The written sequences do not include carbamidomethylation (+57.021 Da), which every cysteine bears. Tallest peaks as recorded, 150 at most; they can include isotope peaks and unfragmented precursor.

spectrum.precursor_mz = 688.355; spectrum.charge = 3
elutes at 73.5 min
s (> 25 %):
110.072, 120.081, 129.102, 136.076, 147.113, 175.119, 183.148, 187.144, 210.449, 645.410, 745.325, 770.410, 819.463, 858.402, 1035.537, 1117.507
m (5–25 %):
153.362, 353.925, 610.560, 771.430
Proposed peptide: STHAAGGYIAVDTSSPIFLR (good, 90%)
Modified residues: none; Chemical formula: C92H143N25O29; Cleavages seen: 6 of 19; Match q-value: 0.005; Species: Phaeodactylum tricornutum; Residues the ladder does not order: S1-Y8, A10-V11, D12-T13, P16-L19
Identified fragments: 175.119 = y1, 645.410 = y5, 819.463 = y7, 1035.537 = y9, 745.325 = b8, 858.402 = b9, 110.072 = imm H, 120.081 = imm F, 136.076 = imm Y

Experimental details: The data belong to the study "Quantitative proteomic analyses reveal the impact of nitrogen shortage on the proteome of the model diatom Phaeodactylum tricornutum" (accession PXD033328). This sample is of Phaeodactylum tricornutum origin. Conditions of this sample: strain: Pt1 CCMP2561; material: cells; time: 7 days. Proteins were cut into peptides with trypsin. Spectra from Q Exactive HF, fragmentation method HCD.